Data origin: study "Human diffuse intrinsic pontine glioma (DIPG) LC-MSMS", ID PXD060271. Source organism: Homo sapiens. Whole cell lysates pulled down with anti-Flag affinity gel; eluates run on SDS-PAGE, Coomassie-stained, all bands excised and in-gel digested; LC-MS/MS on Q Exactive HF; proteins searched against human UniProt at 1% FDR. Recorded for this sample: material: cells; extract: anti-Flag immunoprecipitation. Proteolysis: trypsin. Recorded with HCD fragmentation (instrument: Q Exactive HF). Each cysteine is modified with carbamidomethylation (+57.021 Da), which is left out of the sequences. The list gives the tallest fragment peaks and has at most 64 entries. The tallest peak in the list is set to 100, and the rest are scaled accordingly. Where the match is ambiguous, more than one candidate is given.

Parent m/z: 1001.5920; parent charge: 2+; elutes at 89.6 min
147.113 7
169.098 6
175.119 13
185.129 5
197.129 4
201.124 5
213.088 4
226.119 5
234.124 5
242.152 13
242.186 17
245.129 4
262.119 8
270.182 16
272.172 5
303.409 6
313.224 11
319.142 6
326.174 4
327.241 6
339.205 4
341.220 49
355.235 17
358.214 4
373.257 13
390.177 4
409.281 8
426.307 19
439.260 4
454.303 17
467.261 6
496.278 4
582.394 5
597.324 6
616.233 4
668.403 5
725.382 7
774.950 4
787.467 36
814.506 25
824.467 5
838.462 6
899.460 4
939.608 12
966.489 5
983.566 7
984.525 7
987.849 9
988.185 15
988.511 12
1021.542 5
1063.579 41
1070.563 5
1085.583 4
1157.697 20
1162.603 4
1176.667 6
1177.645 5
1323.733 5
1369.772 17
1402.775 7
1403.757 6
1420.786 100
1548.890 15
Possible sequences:
1. VGIALKPFLPQLQTTFTK: 99%
Mods: none; Precursor error: +1.6 ppm; Intensity explained: 59%; Cleavages seen: 12 of 17; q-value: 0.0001; Source protein: Stalled ribosome sensor GCN1 (GCN1, Q92616); Protein's organism: Homo sapiens; Precursor neutral mass: 2001.169 Da
Marked peaks: 147.11 y1, 496.28 y4, 597.32 y5, 725.38 y6, 838.46 y7, 1063.58 y9, 1176.67 y10, 1323.73 y11, 1420.79 y12, 1548.89 y13, 774.95 y13(2+), 270.18 b3, 341.22 b4, 454.30 b5, 582.39 b6, 939.61 b9, 1402.78 y12-H2O, 1403.76 y12-NH3, 242.19 a3, 313.22 a4, 426.31 a5, 185.13 internal IA, 226.12 internal PQ, 242.15 internal QL, 245.13 internal PF, 339.21 internal LPQ, 355.24 internal GIAL, 358.21 internal PFL, 467.26 internal PQLQ